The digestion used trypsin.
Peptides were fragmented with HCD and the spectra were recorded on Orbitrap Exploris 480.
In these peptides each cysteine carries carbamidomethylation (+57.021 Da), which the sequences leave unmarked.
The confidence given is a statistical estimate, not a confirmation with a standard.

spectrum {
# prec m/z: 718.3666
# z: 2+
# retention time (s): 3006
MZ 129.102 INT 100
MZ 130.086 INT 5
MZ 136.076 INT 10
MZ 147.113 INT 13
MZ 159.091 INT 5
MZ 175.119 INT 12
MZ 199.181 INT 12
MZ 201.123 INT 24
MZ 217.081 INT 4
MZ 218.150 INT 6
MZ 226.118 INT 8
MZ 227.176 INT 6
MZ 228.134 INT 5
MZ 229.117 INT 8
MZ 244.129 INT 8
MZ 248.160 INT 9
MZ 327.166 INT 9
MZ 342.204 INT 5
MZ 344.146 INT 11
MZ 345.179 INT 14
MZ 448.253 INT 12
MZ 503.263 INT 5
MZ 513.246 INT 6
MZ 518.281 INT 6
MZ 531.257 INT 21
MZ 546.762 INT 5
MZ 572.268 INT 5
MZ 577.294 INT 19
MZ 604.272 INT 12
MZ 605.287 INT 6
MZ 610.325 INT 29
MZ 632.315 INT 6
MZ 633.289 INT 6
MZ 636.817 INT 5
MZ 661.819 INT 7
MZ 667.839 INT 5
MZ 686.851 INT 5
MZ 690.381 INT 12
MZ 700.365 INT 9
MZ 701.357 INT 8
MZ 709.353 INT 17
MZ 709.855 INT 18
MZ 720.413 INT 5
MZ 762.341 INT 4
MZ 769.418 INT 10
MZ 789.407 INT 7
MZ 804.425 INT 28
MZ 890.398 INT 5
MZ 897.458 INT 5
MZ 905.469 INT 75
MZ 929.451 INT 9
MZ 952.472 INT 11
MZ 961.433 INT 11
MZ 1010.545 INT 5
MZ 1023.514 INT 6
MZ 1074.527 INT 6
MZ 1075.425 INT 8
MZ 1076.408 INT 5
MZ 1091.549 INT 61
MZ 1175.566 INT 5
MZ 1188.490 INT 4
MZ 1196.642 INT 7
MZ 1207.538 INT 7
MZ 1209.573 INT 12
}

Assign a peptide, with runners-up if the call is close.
{"TDKWTNIESSVR": "strong"}

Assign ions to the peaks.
{"905.469": "y8", "1091.549": "y9", "610.325": "y10++", "804.425": "y7", "531.257": "b4", "577.294": "y5", "709.855": "prec-NH3++", "709.353": "prec-H2O++", "345.179": "b3", "175.119": "y1", "690.381": "y6", "448.253": "y4", "327.166": "b3-H2O", "244.129": "DK internal", "1074.527": "y9-NH3", "513.246": "b4-H2O", "503.263": "a4", "667.839": "y11++", "159.091": "imm W", "228.134": "NI internal", "217.081": "b2"}

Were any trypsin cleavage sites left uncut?
Cleavage was missed after K3, for a total of 1.

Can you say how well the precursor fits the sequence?
m/z calculated: 718.3624. Resulting error: +5.8 ppm.

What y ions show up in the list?
y1, y4, y5, y6, y7, y8, y9, y10 and y11.